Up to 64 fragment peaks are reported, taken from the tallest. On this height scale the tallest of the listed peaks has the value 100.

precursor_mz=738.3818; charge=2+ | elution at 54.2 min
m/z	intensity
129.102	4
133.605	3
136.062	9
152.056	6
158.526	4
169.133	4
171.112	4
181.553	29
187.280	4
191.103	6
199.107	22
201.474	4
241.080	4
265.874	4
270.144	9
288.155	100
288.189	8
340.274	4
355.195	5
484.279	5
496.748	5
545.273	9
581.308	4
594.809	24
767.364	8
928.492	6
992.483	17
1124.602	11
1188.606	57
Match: KPEPPAM(+15.99)PQPVPTA
Estimated confidence: likely
Next best: KPEP(+15.99)PAMPQPVPTA (long shot); KPEPP(+15.99)AMPQPVPTA (long shot)
Same sequence; the site is what is uncertain.
Protein: Small ribosomal subunit protein uS3 (Rps3, P62908)
Peaks accounted for, taking the likeliest candidate: 171.112 (PT-CO internal), 191.103 (y2), 199.107 (PT internal), 270.144 (y3-H2O), 288.155 (y3), 355.195 (b3), 484.279 (y5), 496.748 (b9 2+), 545.273 (b10 2+), 594.809 (b11 2+), 767.364 (b7), 928.492 (b9-CH4SO), 992.483 (b9), 1124.602 (b11-CH4SO), 1188.606 (b11)

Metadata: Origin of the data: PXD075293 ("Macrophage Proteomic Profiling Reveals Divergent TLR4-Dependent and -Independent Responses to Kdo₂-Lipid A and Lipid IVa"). Derived from Mus musculus. Conditions of this sample: strain: immortalized bone-marrow-derived macrophages (iBMDM); material: cells; genotype: wild type; treatment: Pam3CSK4 priming then transfected Kdo2-lipid A (double stimulation); time: 6 h priming then 24 h transfection. The protein sample was treated with trypsin for digestion. Acquired on LTQ Orbitrap Elite with HCD.